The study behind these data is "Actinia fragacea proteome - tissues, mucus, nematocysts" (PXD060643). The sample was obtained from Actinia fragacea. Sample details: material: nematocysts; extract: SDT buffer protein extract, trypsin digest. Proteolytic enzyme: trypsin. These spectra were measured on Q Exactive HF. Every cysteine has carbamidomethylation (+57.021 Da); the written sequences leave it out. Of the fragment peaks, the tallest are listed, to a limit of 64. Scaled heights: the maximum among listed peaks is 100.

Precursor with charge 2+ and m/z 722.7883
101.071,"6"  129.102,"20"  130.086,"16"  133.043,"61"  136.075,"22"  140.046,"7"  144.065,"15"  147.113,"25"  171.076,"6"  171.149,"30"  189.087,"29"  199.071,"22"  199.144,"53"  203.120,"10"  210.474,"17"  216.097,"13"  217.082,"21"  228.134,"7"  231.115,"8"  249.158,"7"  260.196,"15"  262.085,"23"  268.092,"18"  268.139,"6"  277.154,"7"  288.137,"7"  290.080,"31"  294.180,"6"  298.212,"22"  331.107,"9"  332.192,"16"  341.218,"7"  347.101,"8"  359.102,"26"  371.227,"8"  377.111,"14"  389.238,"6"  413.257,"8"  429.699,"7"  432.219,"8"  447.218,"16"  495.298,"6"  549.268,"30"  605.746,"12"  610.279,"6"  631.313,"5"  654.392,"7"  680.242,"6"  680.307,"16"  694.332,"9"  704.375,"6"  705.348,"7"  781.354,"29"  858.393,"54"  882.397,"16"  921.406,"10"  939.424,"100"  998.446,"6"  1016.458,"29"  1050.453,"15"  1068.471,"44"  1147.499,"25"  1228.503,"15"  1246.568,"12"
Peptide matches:
1) DTCEGTTMCEIK | 99%
Matched intensity: 54%; Bonds covered: 10 of 11; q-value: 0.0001; Source protein: Complement C1q subcomponent subunit B-like isoform X1 (LOC116299674, A0A6P8IDG2); Location: 206-217; Measured neutral mass: 1443.562 Da; Residues whose order the peaks leave open: D1-T2
Annotated peaks:
129.102	y1-H2O
130.086	y1-NH3
133.043	C(cam) immonium
147.113	y1
189.087	a2
199.071	b2-H2O
217.082	b2
260.196	y2
262.085	internal TC
290.080	internal CE
347.101	internal CEG
359.102	b3-H2O
371.227	y3-H2O
377.111	b3
389.238	y3
549.268	y4
605.746	y10-H2O++
680.307	y5
781.354	y6
882.397	y7
921.406	y8-H2O
939.424	y8
1050.453	y9-H2O
1068.471	y9
1228.503	y10